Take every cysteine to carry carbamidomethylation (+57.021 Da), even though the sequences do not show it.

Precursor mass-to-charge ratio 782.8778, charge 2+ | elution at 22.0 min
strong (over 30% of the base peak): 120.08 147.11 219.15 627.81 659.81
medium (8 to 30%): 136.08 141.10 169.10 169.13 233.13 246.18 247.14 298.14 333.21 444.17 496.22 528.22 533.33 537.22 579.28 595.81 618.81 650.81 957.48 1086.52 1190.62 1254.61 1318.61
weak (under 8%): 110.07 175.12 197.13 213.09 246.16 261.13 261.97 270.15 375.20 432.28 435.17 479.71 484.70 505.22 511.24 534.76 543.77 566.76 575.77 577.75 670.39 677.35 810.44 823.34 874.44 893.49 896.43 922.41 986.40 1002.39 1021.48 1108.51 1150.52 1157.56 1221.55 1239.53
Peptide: FVPAEM[+15.9949]GM[+15.9949]HTVSVK (prob. 0.99)
Formula: C68H109N17O21S2
Precursor mass error: -1.0 ppm
Matched intensity: 71%
Neutral mass: 1563.741 Da
Peak identities:
110.07: imm H
120.08: imm F
141.10: internal PA-28
147.11: y1
169.10: internal PA
169.13: internal VP-28
197.13: internal VP
219.15: a2
246.18: y2
247.14: b2
298.14: internal PAE
333.21: y3
432.28: y4
511.24: y9^2
533.33: y5
543.77: y10-64^2
566.76: y10-18^2
575.77: y10^2
627.81: y12-64^2
650.81: y12-18^2
659.81: y12^2
670.39: y6
810.44: y8-64
874.44: y8
957.48: y9-64
1021.48: y9
1086.52: y10-64
1150.52: y10
1157.56: y11-64
1254.61: y12-64
1318.61: y12

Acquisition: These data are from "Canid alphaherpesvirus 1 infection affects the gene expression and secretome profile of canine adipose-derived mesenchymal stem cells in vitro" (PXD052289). Sample from Canis lupus familiaris. Conditioned DMEM low glucose collected 48 h after infection (MOI 0.5) or mock; DTT/iodoacetamide, TCA/deoxycholate precipitation, trypsin digestion; EASY-nLC 1200 2 h gradient, Q Exactive Plus DDA top12; spectral counting. Conditions of this sample: material: secretome (conditioned medium) of adipose-derived mesenchymal stem cells; medium: DMEM low glucose. Digestion was done with trypsin. Mass spectrometer used: Q Exactive Plus.